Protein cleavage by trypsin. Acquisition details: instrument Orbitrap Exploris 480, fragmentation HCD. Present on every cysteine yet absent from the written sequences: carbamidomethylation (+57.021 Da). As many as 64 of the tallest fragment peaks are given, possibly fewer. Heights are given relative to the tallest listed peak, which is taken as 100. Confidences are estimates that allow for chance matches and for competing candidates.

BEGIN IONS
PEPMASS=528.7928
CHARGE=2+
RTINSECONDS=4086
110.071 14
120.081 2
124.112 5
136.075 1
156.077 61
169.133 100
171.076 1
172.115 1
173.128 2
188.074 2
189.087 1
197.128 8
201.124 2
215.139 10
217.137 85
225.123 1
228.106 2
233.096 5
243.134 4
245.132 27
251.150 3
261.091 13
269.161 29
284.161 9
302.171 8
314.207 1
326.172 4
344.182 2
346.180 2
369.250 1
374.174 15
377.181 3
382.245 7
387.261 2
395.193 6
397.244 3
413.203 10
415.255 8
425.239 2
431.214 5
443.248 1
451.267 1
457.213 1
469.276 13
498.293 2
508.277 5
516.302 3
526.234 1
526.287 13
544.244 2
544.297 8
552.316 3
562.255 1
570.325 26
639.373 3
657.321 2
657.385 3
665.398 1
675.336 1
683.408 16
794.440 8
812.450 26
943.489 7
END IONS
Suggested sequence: LMEITSLLH
Certainty: confident
Modifications: none
Monoisotopic mass: 1055.5685 Da
Precursor error: +2.4 ppm
Explained intensity: 70%
Specificity: one end was not made by the enzyme
Peaks accounted for: 217.137 [a_2+], 156.077 [y_1+], 269.161 [y_2+], 245.132 [b_2+], 812.450 [y_7+], 570.325 [y_5+], 683.408 [y_6+], 374.174 [b_3+], 110.071 [imm. H], 469.276 [y_4+], 261.091 [internal ME], 215.139 [internal IT], 284.161 [internal ITS-H2O], 197.128 [internal IT-H2O], 794.440 [y_7-H2O+], 302.171 [internal ITS], 415.255 [internal ITSL], 382.245 [y_3+], 943.489 [y_8+], 233.096 [internal ME-CO], 431.214 [internal EITS], 243.134 [internal EI], 326.172 [internal EIT-H2O], 251.150 [y_2-H2O+], 552.316 [y_5-H2O+], 344.182 [internal EIT], 657.321 [b_6-H2O+], 201.124 [internal SL], 346.180 [a_3+], 173.128 [internal SL-CO], 665.398 [y_6-H2O+], 225.123 [internal EI-H2O], 189.087 [internal TS], 675.336 [b_6+], 451.267 [y_4-H2O+], 171.076 [internal TS-H2O], 314.207 [internal SLL]